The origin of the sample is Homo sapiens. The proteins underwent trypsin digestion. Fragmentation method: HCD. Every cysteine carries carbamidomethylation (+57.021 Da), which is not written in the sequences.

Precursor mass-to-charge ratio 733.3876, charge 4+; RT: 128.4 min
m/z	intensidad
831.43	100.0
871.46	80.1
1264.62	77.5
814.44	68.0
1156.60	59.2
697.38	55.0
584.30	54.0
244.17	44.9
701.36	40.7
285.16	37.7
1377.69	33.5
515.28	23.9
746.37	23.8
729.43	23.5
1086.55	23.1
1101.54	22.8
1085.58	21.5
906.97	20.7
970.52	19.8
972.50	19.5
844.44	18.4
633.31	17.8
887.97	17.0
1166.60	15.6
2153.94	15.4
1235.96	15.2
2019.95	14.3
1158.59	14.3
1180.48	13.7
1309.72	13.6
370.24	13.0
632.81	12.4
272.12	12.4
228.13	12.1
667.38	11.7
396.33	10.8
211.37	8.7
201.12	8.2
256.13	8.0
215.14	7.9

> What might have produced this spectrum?
KGSELWLGVDALGLNIYEQN(deam)DRLTPK (probable)

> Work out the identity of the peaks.
831.43 → y14^2+
871.46 → b8
1264.62 → y10
814.44 → b7
1156.60 → b11
244.17 → y2
701.36 → b6
285.16 → int(GLN)
1377.69 → y11
515.28 → b5
746.37 → y12^2+
729.43 → y6
1101.54 → y9
1085.58 → b10
906.97 → b17-NH3^2+
970.52 → b9
972.50 → y8
844.44 → y7
633.31 → y10^2+ isotope
887.97 → y15^2+
632.81 → y10^2+
272.12 → int(GVD)
228.13 → int(LN)
256.13 → b3-NH3
215.14 → int(LT)

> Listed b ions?
b5, b6, b7, b8, b9, b10 and b11.